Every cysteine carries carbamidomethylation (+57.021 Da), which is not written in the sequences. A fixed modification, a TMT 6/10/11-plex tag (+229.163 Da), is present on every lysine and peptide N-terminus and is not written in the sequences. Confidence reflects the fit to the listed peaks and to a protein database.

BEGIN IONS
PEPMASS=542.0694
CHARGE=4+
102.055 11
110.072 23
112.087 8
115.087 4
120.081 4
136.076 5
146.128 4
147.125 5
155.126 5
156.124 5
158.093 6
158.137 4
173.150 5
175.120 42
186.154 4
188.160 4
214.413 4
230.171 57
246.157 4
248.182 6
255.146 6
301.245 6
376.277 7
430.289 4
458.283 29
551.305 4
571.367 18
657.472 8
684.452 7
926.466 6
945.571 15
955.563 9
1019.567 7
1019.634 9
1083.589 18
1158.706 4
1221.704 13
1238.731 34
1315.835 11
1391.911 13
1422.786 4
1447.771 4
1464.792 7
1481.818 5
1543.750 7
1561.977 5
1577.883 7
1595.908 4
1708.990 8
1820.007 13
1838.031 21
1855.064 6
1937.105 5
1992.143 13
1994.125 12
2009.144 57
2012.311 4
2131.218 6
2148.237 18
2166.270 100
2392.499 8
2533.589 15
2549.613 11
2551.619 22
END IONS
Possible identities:
1. VEILNEHRGEKLNR, probability 0.90
Modified residues: only the fixed ones; Formula: C88[13C]8H163N27[15N]2O27; Theoretical neutral mass: 2164.2482 Da; Precursor error: +0.1 ppm; Explained intensity: 38%; Bond coverage: 6 of 13; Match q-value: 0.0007; From protein: Structural maintenance of chromosomes protein 4 (SMC4, Q9NTJ3); Species: Homo sapiens; Observed mass: 2164.248 Da
Peak identities:
- imm E, 102.055
- imm H, 110.072
- imm R-NH3, 112.087
- y1-NH3, 158.093
- y1, 175.120
- cleaved tag, 230.171
- a1, 301.245
- a2, 430.289
- b2, 458.283
- b3, 571.367
- b4, 684.452
- y6, 945.571
- y8-NH3, 1221.704
- y8, 1238.731
- y10-NH3, 1464.792
- y10, 1481.818
- y11-NH3, 1577.883
- y13-NH3, 1820.007

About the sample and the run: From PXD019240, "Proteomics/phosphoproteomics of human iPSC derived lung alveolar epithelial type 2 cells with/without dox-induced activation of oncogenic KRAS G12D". The sample was prepared from Homo sapiens. Sample details: strain: iPSC line with NKX2-1 GFP and SFTPC tdTomato reporters; material: iPSC-derived alveolar epithelial type 2 cells; genotype: doxycycline-inducible KRAS G12D in AAVS1; extract: whole proteome; tmt mix: doxycycline vs vehicle. Proteolysis was carried out with trypsin. Analysis was carried out on Q Exactive HF-X. Where isotope peaks gave a fragment's charge, it was converted to its singly charged m/z.